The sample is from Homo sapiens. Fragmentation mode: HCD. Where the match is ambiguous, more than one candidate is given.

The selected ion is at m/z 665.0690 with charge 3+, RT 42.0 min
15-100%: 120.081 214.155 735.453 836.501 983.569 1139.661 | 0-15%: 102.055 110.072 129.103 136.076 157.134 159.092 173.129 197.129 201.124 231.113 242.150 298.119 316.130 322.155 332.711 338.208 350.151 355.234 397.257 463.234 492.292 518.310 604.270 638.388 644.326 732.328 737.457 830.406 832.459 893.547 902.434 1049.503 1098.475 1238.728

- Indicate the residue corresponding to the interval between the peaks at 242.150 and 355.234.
  Observed 113.084, residue mass 113.084, matched to leucine or isoleucine (L/I).

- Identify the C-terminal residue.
  Residue: lysine (K).

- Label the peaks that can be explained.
  110.072 = H immonium; 120.081 = F immonium; 129.103 = y(1)-H2O; 173.129 = int. LS-CO; 201.124 = int. LS; 214.155 = a(2); 242.150 = b(2); 332.711 = y(6)(2+); 338.208 = b(3)-NH3; 355.234 = b(3); 397.257 = y(3); 492.292 = y(9)(2+); 518.310 = int. PGLHL; 638.388 = b(6)-H2O; 735.453 = y(7); 737.457 = b(7)-H2O; 836.501 = y(8); 893.547 = b(9)-H2O; 983.569 = y(9); 1139.661 = y(11); 1238.728 = y(12)

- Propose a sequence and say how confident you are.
  QLLLSTVVGVFTAPGLHLK
ID confidence: high, 99%